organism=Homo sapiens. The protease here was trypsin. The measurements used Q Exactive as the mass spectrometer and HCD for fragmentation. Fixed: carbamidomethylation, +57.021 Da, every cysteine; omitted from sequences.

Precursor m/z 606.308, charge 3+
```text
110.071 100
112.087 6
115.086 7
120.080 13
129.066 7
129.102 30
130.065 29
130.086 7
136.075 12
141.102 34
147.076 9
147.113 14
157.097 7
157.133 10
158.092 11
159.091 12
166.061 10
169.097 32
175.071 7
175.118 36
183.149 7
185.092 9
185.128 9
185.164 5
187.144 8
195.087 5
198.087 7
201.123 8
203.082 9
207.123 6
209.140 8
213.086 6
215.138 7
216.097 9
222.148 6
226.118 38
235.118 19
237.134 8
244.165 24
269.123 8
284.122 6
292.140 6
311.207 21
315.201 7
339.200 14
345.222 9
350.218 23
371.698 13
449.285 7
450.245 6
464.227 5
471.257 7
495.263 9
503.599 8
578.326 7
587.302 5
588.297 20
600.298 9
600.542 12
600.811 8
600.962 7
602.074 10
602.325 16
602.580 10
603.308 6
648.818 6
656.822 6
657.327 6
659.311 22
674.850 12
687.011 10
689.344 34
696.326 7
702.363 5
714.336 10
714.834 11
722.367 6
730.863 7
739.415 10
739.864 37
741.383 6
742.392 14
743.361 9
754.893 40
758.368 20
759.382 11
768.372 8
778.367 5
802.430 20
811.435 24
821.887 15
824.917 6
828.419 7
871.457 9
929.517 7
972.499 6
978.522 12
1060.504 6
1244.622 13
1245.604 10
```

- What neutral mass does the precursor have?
  A neutral mass of 1815.902 Da follows from (m/z − 1.00728) × 3.

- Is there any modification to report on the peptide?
  No reportable modification.

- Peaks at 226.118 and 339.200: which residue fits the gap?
  Subtraction gives 113.082, which matches the residue mass of leucine or isoleucine (L/I) (113.084).

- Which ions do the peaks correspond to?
  Imm-H at 110.071, b(3) at 226.118, y(13)++ at 739.864, y(1) at 175.118, a(2) at 141.102, b(2) at 169.097, a(4) at 311.207, y(6) at 758.368, b(4) at 339.200, Imm-F at 120.080, y(1)-NH3 at 158.092, y(7) at 871.457, y(13)-H2O++ at 730.863, Imm-R-NH3 at 112.087, y(3) at 450.245, int PHG at 292.140, y(15)++ at 824.917, y(8) at 972.499, y(4) at 587.302

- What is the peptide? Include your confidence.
  PAGIPHGSQTIGNHFQR
Confidence: firm, 99%

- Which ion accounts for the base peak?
  That peak, m/z 110.071, is Imm-H: the immonium ion of histidine.

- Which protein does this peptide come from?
  AT-rich interactive domain-containing protein 2 (ARID2, Q68CP9), residues 636 to 652.